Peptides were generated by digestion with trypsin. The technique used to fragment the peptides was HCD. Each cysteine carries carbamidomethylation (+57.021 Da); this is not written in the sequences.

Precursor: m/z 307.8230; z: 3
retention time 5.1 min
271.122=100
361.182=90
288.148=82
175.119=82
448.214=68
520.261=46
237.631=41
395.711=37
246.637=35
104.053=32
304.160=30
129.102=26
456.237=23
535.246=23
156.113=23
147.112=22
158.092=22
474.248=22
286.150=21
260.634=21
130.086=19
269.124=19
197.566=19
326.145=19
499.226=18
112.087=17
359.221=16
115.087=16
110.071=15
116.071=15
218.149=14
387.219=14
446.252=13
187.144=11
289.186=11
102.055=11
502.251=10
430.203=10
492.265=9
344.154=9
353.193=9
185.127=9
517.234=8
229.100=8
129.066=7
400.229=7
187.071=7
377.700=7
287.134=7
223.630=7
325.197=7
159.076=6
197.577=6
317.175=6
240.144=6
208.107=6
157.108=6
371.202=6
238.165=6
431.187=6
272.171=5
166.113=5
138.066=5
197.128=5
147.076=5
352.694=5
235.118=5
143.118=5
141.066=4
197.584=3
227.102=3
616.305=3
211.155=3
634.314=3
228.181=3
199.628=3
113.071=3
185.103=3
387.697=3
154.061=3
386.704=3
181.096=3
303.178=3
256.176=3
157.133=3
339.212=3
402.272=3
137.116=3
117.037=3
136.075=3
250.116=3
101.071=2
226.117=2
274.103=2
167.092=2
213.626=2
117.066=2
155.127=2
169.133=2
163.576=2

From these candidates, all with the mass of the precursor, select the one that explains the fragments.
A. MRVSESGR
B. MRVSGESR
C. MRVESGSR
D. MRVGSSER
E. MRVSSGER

E = MRVSSGER. b and y ions matched to peaks: 9 for A, 9 for B, 6 for C, 7 for D and 11 for E.

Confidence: confident
Identified fragments: 175.119 is y1, 304.160 is y2, 361.182 is y3, 181.096 is y3^2, 448.214 is y4, 535.246 is y5, 634.314 is y6, 395.711 is y7^2, 288.148 is b2, 387.219 is b3, 474.248 is b4, 157.108 is y1-18, 158.092 is y1-17, 286.150 is y2-18, 287.134 is y2-17, 344.154 is y3-17, 430.203 is y4-18, 431.187 is y4-17, 517.234 is y5-18, 616.305 is y6-18, 386.704 is y7-18^2, 271.122 is b2-17, 456.237 is b4-18, 359.221 is a3, 446.252 is a4, 159.076 is int GE-28, 187.071 is int GE, 228.181 is int RV-28, 256.176 is int RV, 274.103 is int SGE, 102.055 is Imm-E, 104.053 is Imm-M, 112.087 is Imm-R-17